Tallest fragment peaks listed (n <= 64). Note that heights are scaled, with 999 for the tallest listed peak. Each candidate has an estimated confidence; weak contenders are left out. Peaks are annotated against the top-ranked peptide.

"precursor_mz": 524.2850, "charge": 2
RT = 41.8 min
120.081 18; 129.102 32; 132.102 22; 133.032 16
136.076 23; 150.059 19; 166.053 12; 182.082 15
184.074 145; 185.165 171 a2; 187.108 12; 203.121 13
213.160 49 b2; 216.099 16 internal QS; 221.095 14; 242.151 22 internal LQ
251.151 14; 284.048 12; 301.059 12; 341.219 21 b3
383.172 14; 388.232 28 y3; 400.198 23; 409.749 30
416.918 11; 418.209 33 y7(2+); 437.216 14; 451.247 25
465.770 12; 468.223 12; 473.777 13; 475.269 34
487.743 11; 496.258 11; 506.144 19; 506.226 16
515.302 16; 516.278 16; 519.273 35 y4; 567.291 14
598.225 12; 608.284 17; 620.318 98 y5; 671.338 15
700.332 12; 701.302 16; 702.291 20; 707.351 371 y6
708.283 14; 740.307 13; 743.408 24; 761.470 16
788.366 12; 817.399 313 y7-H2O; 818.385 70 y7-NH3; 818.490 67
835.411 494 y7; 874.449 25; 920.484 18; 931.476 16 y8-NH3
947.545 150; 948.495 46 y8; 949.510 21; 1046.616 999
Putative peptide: VLQSTMRNV
Match confidence: 99%
Mods: none; Monoisotopic mass: 1046.5543 Da; Error: +1.1 ppm; Cleavages seen: 6 of 8; Protein's organism: Homo sapiens; Order taken from the database: R7-V9

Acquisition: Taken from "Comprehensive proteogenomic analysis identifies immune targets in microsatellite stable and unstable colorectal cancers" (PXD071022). Species sampled: Homo sapiens. The sample: material: primary tumor tissue (colon); clinical group: colorectal adenocarcinoma; extract: HLA class I peptides (W6/32 immunoprecipitation). Keep in mind that nobody digested this sample with a protease before measuring it. Spectra from Orbitrap Ascend.